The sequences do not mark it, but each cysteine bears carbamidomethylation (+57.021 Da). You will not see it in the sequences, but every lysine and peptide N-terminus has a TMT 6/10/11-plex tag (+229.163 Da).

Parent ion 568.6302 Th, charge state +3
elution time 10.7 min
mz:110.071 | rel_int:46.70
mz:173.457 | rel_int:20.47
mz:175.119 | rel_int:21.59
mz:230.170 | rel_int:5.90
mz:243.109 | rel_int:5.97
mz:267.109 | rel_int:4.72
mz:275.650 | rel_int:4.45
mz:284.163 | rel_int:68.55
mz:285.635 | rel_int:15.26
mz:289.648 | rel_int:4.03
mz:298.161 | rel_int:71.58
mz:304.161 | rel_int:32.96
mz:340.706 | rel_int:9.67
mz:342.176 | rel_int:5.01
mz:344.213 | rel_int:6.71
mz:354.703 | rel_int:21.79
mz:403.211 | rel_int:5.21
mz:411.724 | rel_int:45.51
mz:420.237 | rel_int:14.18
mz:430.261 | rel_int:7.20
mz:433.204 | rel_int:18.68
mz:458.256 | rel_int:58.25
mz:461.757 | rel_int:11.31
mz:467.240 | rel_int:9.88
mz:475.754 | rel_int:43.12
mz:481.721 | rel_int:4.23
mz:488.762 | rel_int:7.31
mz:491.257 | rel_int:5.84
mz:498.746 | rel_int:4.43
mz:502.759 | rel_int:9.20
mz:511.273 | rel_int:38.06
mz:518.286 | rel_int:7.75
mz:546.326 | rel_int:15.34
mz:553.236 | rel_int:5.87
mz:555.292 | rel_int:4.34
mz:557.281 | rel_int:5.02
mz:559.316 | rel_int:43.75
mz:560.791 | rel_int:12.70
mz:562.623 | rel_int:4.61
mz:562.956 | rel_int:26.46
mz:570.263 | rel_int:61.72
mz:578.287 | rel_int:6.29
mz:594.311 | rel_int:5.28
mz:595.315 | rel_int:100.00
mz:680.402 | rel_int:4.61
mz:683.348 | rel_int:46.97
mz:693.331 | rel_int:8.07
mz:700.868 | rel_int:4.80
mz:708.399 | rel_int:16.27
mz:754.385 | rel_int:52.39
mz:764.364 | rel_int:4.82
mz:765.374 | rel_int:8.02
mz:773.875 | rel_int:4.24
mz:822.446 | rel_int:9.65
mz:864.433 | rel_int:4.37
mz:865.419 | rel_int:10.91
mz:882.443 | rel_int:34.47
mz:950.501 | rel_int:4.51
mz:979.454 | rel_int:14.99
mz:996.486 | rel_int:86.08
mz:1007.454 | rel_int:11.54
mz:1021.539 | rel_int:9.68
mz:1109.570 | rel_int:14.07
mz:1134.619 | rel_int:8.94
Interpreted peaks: 175.119 y1+, 304.161 y2+, 433.204 y3+, 570.263 y4+, 285.635 y4++, 683.348 y5+, 342.176 y5++, 754.385 y6+, 882.443 y7+, 996.486 y8+, 498.746 y8++, 1109.570 y9+, 555.292 y9++, 344.213 b1+, 458.256 b2+, 595.315 b3+, 298.161 b3++, 708.399 b4+, 354.703 b4++, 822.446 b5+, 411.724 b5++, 950.501 b6+, 475.754 b6++, 1021.539 b7+, 511.273 b7++, 1134.619 b8+, 700.868 b10++, 553.236 y4-NH3+, 864.433 y7-H2O+, 865.419 y7-NH3+, 979.454 y8-NH3+, 578.287 b3-NH3+, 289.648 b3-NH3++, 403.211 b5-NH3++, 467.240 b6-NH3++, 502.759 b7-NH3++, 430.261 a2+, 680.402 a4+, 562.623 precursor-H2O+++, 562.956 precursor-NH3+++, 243.109 int(NQ), 267.109 int(HE), 110.071 imm. H, 230.170 cleaved tag
Proposed peptide: NNHLNQAIHEER, 99%
Mass error: -0.8 ppm
Share of listed intensity explained: 79%
Bonds covered: 11 of 11
From protein: RalA-binding protein 1 (RALBP1, Q15311)
Position in protein: 570-581
Protein's organism: Homo sapiens
Measured neutral mass: 1702.869 Da

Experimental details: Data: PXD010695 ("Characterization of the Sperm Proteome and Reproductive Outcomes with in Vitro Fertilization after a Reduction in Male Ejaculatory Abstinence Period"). In terms of species, the sample is from Homo sapiens. The sample: material: sperm from semen; clinical group: normal. The proteins were cleaved with trypsin. Measured on Orbitrap Fusion (HCD).